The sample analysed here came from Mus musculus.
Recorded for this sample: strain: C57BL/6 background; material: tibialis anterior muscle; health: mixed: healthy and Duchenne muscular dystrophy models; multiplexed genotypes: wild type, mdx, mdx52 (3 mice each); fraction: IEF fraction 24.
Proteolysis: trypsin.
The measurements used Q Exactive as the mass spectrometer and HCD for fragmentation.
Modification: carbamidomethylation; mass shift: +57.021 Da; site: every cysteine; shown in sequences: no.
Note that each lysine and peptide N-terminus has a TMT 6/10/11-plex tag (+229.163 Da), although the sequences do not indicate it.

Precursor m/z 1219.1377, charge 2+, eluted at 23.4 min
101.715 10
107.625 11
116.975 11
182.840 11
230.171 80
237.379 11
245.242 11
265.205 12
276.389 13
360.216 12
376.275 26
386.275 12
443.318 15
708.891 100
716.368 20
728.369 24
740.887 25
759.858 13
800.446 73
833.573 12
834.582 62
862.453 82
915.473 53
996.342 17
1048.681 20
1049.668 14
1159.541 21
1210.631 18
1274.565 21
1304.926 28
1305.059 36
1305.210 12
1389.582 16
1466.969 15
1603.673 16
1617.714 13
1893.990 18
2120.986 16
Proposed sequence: RVAEDDEDDDVDTKK
Confidence: very strong
Error: +0.8 ppm
Bond coverage: 8 of 14
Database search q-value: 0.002
Precursor neutral mass: 2436.261 Da
Fragment annotation:
whole tag	230.17
y1+	376.28
b1+	386.28
b5+	800.45
y3+	834.58
b6+	915.47
y5+	1048.68
b8+	1159.54
prec-NH3++	1210.63
b9+	1274.57
b10+	1389.58
b12+	1603.67